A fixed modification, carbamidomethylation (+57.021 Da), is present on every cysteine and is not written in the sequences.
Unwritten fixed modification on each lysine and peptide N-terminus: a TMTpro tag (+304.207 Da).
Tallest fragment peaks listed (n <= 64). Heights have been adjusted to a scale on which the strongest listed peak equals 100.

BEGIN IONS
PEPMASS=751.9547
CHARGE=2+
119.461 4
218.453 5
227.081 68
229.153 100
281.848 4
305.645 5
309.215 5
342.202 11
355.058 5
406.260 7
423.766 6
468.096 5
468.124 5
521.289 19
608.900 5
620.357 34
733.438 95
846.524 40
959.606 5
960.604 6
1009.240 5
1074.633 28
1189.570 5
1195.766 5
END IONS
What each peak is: 229.153 y2 | 733.438 b4 | 846.524 b5 | 620.357 b3 | 1074.633 b7 | 521.289 b2 | 342.202 internal LLD | 406.260 b1 | 960.604 b6+i | 959.606 b6
Call: TDVLLLDVTPL, probability 99%
Mods: only the fixed ones; Molecular formula: C63[13C]7H120N12[15N]2O21; Precursor error: +1.4 ppm; Matched intensity: 72%; Bonds covered: 8 of 10; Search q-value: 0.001; Protein match: Stress-70 protein, mitochondrial (Hspa9, P48721); Taxon: Rattus norvegicus; Measured neutral mass: 1501.895 Da; Termini: one end was not made by the enzyme; Order not shown by the fragments: V8-T9, P10-L11

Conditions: Proteolysis was carried out with trypsin. The instrument used was Orbitrap Exploris 480. These are deconvoluted peaks, so an ion of higher charge, the precursor included, can appear at its 1+ m/z.